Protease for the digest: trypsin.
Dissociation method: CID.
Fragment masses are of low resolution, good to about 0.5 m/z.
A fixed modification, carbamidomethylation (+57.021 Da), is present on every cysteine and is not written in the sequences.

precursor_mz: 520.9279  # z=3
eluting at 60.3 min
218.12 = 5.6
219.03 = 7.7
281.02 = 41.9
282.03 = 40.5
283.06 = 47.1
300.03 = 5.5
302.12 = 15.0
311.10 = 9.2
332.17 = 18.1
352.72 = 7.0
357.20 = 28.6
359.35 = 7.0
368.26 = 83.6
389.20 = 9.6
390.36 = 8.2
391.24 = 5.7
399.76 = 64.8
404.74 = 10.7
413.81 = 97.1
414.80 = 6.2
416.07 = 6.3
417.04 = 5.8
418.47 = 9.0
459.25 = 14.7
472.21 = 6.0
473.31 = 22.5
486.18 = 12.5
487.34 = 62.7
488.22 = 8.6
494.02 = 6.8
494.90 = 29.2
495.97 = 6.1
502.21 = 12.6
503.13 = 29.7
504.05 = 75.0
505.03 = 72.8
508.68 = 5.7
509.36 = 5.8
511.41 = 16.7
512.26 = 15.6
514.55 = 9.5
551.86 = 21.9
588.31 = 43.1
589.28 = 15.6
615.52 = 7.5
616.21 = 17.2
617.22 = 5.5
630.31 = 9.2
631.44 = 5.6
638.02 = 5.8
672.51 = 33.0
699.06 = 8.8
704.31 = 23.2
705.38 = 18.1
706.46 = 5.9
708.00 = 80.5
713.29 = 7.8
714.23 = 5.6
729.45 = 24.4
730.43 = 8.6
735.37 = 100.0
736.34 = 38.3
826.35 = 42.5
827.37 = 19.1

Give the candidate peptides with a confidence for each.
DEHFSPLFEQIAK
Probability: 0.99

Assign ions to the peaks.
735.37 y6; 413.81 b7(2+); 368.26 y6(2+); 708.00 b12(2+); 487.34 b8(2+); 588.31 y5; 826.35 b7; 736.34 y6 M+1; 672.51 b11(2+); 357.20 b6(2+); 473.31 y8(2+); 551.86 b9(2+); 827.37 b7 M+1; 616.21 b5; 589.28 y5 M+1; 459.25 y4; 404.74 b7-H2O(2+); 713.29 b6; 218.12 y2; 617.22 b5 M+1

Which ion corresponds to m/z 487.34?
It is b8(2+) at m/z 487.34: the first 8 residues (DEHFSPLF), charge 2+.

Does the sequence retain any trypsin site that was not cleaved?
It has none.

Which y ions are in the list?
y2, y4, y5, y6 and y8.